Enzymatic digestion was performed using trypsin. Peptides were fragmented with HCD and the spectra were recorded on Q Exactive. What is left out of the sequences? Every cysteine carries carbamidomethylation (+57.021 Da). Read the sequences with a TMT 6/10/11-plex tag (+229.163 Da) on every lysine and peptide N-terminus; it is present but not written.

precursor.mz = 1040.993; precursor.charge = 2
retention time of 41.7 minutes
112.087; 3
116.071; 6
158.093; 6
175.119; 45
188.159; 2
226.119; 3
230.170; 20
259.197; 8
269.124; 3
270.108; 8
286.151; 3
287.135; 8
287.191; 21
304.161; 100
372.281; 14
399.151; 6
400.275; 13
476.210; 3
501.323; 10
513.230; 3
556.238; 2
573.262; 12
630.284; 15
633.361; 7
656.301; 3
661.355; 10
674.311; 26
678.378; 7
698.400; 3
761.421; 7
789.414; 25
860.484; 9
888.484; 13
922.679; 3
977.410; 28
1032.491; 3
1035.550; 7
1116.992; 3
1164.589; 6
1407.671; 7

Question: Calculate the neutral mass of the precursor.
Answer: The expression (m/z − 1.00728) × 2 evaluates to 2079.971 Da.

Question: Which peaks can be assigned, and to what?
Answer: y1 +R 175.119, y2 +E 304.161, y4 +GD 476.210, y5 +P 573.262, y6 +T 674.311, b1 +G 287.191, b2 +L 400.275, b3 +T 501.323, b4 +C 661.355, b5 +Q 789.414, b6 +V 888.484, b7 +F 1035.550, b8 +E 1164.589, b10 +QD 1407.671, y1-NH3 158.093, y2-H2O 286.151, y2-NH3 287.135, y5-NH3 556.238, y6-H2O 656.301, a1 259.197, a2 372.281, a4 633.361, a5 761.421, a6 860.484, internal PGD 270.108, internal PGDE 399.151, R-NH3 immonium 112.087, intact tag 230.170

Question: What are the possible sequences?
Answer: GLTCQVFEQDTPGDER [confident]

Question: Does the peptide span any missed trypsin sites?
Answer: No.

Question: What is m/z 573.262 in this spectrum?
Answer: Peak at m/z 573.262, assigned y5: the last 5 residues (PGDER), charge 1+.

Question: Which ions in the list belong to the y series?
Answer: y1, y2, y4, y5 and y6.

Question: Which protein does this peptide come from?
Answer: Dedicator of cytokinesis protein 6 (Dock6, Q8VDR9), residues 148 to 163; the same sequence is also encoded elsewhere (other genes: 1).